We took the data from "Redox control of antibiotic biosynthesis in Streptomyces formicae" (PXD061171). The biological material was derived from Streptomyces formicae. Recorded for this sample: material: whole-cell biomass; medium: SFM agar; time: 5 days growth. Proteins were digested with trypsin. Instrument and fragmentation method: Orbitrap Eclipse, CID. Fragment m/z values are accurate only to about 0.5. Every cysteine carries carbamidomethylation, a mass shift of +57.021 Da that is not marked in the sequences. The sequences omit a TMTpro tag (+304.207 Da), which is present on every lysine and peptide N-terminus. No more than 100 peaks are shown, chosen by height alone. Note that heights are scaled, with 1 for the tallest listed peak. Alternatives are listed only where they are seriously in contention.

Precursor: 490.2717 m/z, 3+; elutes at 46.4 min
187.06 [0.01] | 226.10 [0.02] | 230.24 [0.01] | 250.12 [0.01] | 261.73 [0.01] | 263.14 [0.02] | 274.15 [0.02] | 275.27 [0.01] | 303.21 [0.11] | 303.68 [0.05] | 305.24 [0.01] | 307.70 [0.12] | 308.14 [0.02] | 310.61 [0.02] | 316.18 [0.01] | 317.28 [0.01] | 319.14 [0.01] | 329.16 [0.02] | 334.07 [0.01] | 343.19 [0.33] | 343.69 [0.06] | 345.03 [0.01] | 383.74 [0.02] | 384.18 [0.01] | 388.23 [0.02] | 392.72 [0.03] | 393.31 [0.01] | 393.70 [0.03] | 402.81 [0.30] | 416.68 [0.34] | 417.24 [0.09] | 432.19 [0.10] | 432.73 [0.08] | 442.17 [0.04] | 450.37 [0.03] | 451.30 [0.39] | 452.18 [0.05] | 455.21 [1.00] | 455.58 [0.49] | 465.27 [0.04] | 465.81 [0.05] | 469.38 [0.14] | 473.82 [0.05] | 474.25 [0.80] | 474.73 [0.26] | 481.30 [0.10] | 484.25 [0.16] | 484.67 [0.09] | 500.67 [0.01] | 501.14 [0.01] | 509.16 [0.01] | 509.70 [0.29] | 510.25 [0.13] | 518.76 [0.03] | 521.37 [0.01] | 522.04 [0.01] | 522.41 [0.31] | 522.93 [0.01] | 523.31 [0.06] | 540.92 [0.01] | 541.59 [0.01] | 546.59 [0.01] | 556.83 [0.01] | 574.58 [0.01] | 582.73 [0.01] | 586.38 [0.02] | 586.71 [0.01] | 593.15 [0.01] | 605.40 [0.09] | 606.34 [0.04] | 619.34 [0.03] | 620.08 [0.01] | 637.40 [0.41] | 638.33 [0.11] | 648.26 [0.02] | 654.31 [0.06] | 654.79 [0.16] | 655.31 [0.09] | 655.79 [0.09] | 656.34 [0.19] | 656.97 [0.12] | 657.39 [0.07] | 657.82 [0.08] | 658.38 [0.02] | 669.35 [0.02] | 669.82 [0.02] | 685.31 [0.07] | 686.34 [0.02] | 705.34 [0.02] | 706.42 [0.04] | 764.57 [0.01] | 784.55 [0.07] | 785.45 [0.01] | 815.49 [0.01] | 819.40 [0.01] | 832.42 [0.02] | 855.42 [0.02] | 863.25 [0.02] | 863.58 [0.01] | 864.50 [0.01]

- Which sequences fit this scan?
  HGDAFDAK, secure

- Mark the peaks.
  - 474.25: b6^2
- 637.40: y3
- 451.30: y1
- 416.68: b5^2
- 343.19: b4^2
- 522.41: y2
- 509.70: b7^2
- 484.25: precursor-H2O^3
- 307.70: b3^2
- 638.33: y3 M+1
- 481.30: b2-H2O
- 784.55: y4
- 685.31: b4
- 452.18: y1 M+1
- 442.17: b1
- 392.72: y4^2
- 619.34: y3-H2O
- 832.42: b5
- 686.34: b4 M+1
- 785.45: y4 M+1

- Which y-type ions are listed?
  y1, y2, y3 and y4.

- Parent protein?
  Uncharacterized protein (KY5_0425, A0A291Q1P0), residues 539 to 546 (shared; other genes: 1).